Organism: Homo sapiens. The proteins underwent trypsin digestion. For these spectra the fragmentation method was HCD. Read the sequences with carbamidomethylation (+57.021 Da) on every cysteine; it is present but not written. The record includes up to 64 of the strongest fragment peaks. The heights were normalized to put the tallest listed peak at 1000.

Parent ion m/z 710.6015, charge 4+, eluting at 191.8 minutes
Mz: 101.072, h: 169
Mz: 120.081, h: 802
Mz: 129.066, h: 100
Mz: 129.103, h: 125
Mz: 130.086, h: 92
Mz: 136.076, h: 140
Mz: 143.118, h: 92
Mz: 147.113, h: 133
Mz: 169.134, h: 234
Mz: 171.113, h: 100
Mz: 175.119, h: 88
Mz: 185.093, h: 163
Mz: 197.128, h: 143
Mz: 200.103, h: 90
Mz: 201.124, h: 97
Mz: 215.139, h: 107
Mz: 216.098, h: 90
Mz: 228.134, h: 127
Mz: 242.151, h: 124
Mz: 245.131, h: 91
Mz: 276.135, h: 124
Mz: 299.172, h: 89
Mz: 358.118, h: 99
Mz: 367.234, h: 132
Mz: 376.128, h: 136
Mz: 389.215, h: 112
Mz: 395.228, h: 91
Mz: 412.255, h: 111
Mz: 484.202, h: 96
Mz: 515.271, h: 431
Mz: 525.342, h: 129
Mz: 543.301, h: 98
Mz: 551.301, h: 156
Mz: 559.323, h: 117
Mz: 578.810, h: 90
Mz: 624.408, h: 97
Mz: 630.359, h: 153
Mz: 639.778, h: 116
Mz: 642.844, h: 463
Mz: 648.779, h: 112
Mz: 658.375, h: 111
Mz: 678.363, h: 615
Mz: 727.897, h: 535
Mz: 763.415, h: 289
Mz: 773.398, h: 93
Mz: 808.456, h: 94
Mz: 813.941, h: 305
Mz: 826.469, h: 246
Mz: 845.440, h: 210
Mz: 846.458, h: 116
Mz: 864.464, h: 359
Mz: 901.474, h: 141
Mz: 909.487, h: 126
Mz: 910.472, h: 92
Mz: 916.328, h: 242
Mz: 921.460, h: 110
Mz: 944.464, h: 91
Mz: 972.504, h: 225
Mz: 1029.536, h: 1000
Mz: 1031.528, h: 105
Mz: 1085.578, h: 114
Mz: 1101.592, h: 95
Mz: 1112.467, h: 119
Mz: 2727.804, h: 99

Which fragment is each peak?
y1 +K at 147.113; y5 at 658.375; y6 +D at 773.398; y7 +Q at 901.474; y8 +A at 972.504; y9 +L at 1085.578; y9++ at 543.301; y10++ +A at 578.810; y12++ +GA at 642.844; y13++ +A at 678.363; y14++ +V at 727.897; y15++ +A at 763.415; y16++ +T at 813.941; y17++ +T at 864.464; b2 +AG at 129.066; b3 +S at 216.098; b4 +C at 376.128; b12 at 1112.467; y1-H2O at 129.103; y1-NH3 at 130.086; b4-H2O at 358.118; a2 at 101.072; int AV-CO at 143.118; int PV-CO at 169.134; int AV at 171.113; int PV at 197.128; int AQ at 200.103; int VT at 201.124; int VAG at 228.134; int AVA at 242.151; int AVAG at 299.172; int PVDGD at 484.202; imm(F) at 120.081

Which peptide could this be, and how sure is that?
AGSCPVDGDGPVTTAVAGAALAQDAFHRK
Conf.: 99%

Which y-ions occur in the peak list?
y1, y5, y6, y7, y8, y9, y10, y12, y13, y14, y15, y16 and y17.

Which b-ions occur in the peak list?
b2, b3, b4 and b12.

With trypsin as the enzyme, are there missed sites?
1 in total, after R28.